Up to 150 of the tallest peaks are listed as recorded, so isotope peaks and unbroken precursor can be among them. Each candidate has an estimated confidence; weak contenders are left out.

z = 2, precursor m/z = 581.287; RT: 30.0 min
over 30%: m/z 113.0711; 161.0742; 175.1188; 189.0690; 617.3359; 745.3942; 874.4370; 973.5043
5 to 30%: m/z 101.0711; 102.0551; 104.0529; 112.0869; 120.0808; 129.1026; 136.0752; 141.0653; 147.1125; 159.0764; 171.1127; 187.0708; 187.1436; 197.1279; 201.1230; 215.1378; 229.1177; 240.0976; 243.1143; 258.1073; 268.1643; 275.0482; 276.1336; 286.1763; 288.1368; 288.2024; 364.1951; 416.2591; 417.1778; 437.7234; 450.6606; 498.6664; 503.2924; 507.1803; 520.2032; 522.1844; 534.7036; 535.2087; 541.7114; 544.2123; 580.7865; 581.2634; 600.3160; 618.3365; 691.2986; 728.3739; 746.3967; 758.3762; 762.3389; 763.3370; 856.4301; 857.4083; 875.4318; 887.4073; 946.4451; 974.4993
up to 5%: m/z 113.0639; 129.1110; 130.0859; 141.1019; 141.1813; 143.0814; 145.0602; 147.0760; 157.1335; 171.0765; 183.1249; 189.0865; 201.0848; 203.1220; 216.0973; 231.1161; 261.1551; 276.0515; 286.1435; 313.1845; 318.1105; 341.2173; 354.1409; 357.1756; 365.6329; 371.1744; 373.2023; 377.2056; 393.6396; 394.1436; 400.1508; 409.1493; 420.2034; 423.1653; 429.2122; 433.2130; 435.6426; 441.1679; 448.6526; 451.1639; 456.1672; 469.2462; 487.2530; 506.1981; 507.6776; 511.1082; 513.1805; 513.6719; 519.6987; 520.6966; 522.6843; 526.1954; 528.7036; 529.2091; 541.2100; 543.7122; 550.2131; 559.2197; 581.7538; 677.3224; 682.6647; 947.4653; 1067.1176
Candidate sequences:
#1 GMVEQNSQLR (confident)
Modifications: none; Formula: C46H80N16O17S; Theoretical neutral mass: 1160.5608 Da; Matched intensity: 57%; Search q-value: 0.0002; Protein match: Uncharacterized protein (AXG93_903s1110, A0A176VZB9); Protein's organism: Marchantia polymorpha; Precursor neutral mass: 1160.559 Da; Order taken from the database: G1-M2
Ions assigned: 175.1188 y1 +R | 288.2024 y2 +L | 416.2591 y3 +Q | 503.2924 y4 +S | 617.3359 y5 +N | 745.3942 y6 +Q | 373.2023 y6(2+) | 874.4370 y7 +E | 437.7234 y7(2+) | 973.5043 y8 +V | 487.2530 y8(2+) | 189.0690 b2 +GM | 288.1368 b3 +V | 417.1778 b4 +E | 728.3739 y6-NH3 | 364.1951 y6-H2O(2+) | 856.4301 y7-H2O | 857.4083 y7-NH3 | 429.2122 y7-NH3(2+) | 161.0742 a2 | 201.1230 int VE-CO | 203.1220 int MV-CO | 216.0973 int SQ | 229.1177 int VE | 231.1161 int MV | 240.0976 int EQ-H2O | 258.1073 int EQ | 357.1756 int VEQ | 101.0711 Q immonium | 102.0551 E immonium | 104.0529 M immonium | 112.0869 R-NH3 immonium | 618.3365 y5 13C | 746.3967 y6 13C | 974.4993 y8 13C
Probable second peptide in the scan: LTAIAEENGSR/2 at m/z 580.80, with 215.1378 b2 | 286.1763 b3 | 433.2130 y4 | 691.2986 y6 | 762.3389 y7

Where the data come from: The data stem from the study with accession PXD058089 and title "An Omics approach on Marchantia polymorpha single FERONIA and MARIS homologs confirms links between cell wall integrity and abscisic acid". The biological material was derived from Marchantia polymorpha. Recorded for this sample: run type: fraction series; material: thallus with rhizoids; pooled conditions: Tak-1, Tak-2, Mpfer-1, Mpmri-1; extract: strong cation exchange fractionation; fraction: SCX fraction 5. Proteins were subjected to digestion with trypsin. Fragmentation: HCD; instrument: Q Exactive Plus.